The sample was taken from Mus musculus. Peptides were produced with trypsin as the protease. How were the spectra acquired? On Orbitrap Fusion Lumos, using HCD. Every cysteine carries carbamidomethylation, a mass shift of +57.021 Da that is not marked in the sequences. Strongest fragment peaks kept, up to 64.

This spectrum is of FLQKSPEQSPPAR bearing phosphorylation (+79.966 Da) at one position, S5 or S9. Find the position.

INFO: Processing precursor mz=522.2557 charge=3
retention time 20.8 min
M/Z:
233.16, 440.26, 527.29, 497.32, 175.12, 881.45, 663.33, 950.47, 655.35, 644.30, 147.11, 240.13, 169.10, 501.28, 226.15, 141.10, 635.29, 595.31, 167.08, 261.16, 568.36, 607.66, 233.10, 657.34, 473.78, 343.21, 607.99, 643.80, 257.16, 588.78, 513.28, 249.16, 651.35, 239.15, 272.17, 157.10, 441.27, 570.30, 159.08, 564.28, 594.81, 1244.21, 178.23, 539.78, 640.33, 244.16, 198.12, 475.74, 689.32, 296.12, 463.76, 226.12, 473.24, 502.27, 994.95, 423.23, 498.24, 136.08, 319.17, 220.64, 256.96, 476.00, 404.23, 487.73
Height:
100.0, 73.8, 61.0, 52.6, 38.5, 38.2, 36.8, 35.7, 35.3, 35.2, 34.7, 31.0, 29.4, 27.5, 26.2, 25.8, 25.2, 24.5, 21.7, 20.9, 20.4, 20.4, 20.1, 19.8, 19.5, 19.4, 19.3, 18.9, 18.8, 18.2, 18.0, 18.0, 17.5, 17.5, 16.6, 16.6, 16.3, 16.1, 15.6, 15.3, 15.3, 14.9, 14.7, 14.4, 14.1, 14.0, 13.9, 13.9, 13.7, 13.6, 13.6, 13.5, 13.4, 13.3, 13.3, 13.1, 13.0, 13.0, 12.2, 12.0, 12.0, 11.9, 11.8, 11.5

FLQKS(ph)PEQSPPAR, with S5 as the site. Take y5 at 527.29, y6 at 655.35 and y8 at 881.45: this evidence fits S5 and not S9.

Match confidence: 0.99
Peak assignments: {"a2": 233.16, "y4": 440.26, "y5": 527.29, "y1": 175.12, "y8": 881.45, "y9-H3PO4": 950.47, "y6": 655.35, "y11-NH3++": 644.30, "b2": 261.16, "y3": 343.21, "y11-H2O++": 643.80, "y10++": 588.78, "y10-H3PO4++": 539.78, "y9-H3PO4++": 475.74, "y4-NH3": 423.23, "y6-H2O++": 319.17, "y4++": 220.64}